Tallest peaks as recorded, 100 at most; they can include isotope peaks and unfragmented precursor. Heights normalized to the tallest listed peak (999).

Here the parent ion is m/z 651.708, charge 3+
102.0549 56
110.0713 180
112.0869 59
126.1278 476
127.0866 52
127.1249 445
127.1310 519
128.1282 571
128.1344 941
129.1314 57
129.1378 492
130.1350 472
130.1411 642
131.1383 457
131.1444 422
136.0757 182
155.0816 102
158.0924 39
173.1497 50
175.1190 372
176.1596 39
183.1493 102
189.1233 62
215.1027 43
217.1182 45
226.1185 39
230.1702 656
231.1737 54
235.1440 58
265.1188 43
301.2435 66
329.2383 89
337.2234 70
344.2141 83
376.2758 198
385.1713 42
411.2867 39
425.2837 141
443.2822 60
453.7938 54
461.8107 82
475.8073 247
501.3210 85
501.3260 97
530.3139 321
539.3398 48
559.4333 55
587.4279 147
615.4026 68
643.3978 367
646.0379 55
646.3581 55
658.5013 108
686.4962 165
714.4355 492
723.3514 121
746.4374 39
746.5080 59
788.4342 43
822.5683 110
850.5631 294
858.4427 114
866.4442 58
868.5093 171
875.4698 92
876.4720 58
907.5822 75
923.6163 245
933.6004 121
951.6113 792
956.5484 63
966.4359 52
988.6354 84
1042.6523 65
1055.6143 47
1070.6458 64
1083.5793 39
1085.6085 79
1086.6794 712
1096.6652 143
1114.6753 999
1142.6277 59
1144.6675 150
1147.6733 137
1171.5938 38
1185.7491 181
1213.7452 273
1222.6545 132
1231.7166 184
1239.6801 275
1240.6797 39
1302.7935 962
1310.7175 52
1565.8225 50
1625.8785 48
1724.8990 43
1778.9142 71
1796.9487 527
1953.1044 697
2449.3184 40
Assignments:
102.0549: imm E
112.0869: imm R-NH3
126.1278: tag reporter
127.1249: tag reporter
127.1310: tag reporter
128.1282: tag reporter
128.1344: tag reporter
129.1314: tag reporter
129.1378: tag reporter
130.1350: tag reporter
130.1411: tag reporter
131.1383: tag reporter
131.1444: tag reporter
158.0924: y1-NH3
175.1190: y1
226.1185: int(APG)
230.1702: whole tag
231.1737: whole tag isotope
301.2435: a1
329.2383: b1
443.2822: b2
501.3260: y4
530.3139: b3
615.4026: a4
643.3978: b4
646.0379: p-NH3+++
714.4355: b5
788.4342: y7
858.4427: y8-NH3
868.5093: b7
875.4698: y8
876.4720: y8 isotope
1085.6085: y10
1142.6277: y11
1147.6733: b10-H2O
1222.6545: y12-NH3
1239.6801: y12
1240.6797: y12 isotope
1310.7175: y13
1953.1044: p
Proposed peptides: {"(tmt)-VNSLAPGPISGTEGLRR": 0.99}
PTMs: a TMT 6/10/11-plex tag on the N-terminus
Formula: C81[13C]4H146N25[15N]O26
Monoisotopic mass: 1952.1006 Da
Share of listed intensity explained: 53%
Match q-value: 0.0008
Protein: Peroxisomal 2,4-dienoyl-CoA reductase [(3E)-enoyl-CoA-producing] (DECR2, Q9NUI1)
Location: 203-219

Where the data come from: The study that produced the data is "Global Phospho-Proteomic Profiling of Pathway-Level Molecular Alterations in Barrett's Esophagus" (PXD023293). Material from Homo sapiens was analysed. The protease used was trypsin. The spectra were recorded on Q Exactive HF-X. Processing: isotope clusters collapsed and converted to charge 1; other peaks left as measured.